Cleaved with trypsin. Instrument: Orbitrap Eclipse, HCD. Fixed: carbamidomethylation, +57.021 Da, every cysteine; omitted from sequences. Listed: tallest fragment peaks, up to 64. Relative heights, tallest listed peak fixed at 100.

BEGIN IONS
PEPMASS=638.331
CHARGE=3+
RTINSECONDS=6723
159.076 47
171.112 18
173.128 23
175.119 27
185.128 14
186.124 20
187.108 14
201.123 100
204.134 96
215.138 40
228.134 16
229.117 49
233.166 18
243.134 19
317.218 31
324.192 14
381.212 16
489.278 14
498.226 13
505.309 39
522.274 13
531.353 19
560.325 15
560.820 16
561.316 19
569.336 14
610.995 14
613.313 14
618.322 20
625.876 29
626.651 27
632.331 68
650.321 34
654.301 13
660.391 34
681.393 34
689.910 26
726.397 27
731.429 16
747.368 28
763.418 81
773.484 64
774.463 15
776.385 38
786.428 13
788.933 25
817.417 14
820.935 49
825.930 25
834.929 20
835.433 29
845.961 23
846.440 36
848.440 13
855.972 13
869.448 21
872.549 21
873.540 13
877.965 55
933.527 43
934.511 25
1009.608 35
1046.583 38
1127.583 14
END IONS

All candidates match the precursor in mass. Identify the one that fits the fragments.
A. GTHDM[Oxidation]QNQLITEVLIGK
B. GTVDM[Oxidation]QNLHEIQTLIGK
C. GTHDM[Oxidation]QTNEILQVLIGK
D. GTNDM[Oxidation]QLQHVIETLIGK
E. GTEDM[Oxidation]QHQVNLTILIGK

(D)

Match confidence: high, 99%
Peak labels:
159.076	b(2)
171.112	internal IG
186.124	y(2)-18
187.108	y(2)-17
204.134	y(2)
215.138	internal TL
243.134	internal IE
317.218	y(3)
505.309	y(9)(2+)
531.353	y(5)
560.325	y(10)-18(2+)
560.820	y(10)-17(2+)
569.336	y(10)(2+)
625.876	y(11)(2+)
632.331	p-18(3+)
660.391	y(6)
681.393	y(12)-17(2+)
689.910	y(12)(2+)
731.429	y(13)-64(2+)
763.418	y(13)(2+)
773.484	y(7)
820.935	y(14)(2+)
845.961	y(15)-64(2+)
846.440	b(15)-18(2+)
869.448	y(15)-17(2+)
872.549	y(8)
877.965	y(15)(2+)
1009.608	y(9)